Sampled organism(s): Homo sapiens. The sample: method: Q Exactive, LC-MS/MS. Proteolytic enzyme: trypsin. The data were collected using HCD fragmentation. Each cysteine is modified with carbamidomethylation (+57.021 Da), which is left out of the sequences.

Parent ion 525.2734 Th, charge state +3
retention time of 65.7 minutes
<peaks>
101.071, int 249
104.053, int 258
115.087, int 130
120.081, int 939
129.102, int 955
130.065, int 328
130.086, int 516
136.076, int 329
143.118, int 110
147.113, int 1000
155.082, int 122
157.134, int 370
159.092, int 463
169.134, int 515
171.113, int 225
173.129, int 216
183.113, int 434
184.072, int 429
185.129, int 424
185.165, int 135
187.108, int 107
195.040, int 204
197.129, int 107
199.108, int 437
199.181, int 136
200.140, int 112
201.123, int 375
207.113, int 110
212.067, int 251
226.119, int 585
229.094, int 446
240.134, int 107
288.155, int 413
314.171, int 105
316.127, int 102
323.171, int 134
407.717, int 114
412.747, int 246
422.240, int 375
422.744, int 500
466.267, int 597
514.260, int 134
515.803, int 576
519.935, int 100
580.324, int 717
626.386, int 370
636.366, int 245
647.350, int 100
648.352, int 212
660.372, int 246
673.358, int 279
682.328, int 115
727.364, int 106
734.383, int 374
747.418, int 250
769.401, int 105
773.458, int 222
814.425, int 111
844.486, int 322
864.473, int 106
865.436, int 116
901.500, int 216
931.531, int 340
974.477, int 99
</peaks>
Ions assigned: 101.071 (Q immonium), 129.102 (y1-H2O), 130.086 (y1-NH3), 147.113 (y1), 159.092 (W immonium), 212.067 (b2-NH3), 229.094 (b2), 466.267 (y9^2+), 515.803 (y10^2+), 580.324 (y11^2+), 660.372 (y6), 673.358 (y12^2+), 773.458 (y7), 844.486 (y8), 931.531 (y9)
Possible identities:
#1 NNWEVSALSRAAQK - high
PTMs: none
Formula: C67H108N22O22
Protein's organism: Homo sapiens
Precursor neutral mass: 1572.798 Da
Order not shown by the fragments: S9-Q13